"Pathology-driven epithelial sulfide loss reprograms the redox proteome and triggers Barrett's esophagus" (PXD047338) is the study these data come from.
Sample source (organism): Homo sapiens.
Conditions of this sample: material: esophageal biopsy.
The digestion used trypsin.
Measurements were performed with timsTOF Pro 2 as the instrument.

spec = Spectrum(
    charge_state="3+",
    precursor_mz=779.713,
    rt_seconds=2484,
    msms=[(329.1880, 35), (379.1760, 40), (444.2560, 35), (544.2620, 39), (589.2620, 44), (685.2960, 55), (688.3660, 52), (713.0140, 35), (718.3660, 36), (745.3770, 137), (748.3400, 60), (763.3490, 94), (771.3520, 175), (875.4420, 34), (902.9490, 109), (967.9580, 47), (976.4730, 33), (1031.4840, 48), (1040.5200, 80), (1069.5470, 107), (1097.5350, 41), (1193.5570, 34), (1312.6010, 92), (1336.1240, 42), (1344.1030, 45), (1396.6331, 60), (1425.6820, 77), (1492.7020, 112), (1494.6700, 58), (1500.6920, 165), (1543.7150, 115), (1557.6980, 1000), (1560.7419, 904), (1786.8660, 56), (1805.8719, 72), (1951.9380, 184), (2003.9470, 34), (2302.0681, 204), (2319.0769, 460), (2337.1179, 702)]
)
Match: EAGQFGQGVHHTLEQAGKEADK (tentative)
Fragment annotation: y_20+++ at 713.0140; y_7 at 718.3660; y_17++ at 902.9490; y_18-NH3++ at 967.9580; y_18++ at 976.4730; y_19-H2O++ at 1031.4840; y_19++ at 1040.5200; y_17-H2O at 1786.8660; y_18 at 1951.9380